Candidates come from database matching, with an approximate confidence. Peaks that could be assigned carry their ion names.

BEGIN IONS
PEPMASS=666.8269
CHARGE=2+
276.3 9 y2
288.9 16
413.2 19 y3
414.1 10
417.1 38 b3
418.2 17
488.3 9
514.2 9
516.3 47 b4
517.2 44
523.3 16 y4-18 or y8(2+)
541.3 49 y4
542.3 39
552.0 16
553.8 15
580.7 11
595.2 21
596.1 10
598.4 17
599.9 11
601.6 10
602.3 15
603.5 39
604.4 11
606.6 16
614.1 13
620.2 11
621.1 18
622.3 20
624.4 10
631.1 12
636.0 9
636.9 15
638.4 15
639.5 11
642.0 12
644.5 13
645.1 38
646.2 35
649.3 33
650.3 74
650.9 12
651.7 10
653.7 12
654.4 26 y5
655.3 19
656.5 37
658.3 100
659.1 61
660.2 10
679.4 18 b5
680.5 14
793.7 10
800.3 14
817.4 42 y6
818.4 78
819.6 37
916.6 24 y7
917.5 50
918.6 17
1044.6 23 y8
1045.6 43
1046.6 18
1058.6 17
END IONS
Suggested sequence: [+57.0215]-AC[+57.0215]QVYIQHTR
ID confidence: fairly confident, 85%
PTMs: carbamidomethylation on the N-terminus and carbamidomethylation on C2
Intensity explained: 20%
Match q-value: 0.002
Protein: Protein flightless-1 homolog (Flii, Q9JJ28)
Taxon: Mus musculus

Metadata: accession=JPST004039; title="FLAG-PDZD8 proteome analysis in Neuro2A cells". The sample was sourced from Mus musculus. Experimental condition: strain: Neuro2A; material: cells; extract: anti-FLAG immunoprecipitate. Proteins were subjected to digestion with trypsin. Instrument: LTQ Orbitrap. Low-resolution MS/MS; allow 0.5 m/z on fragment masses.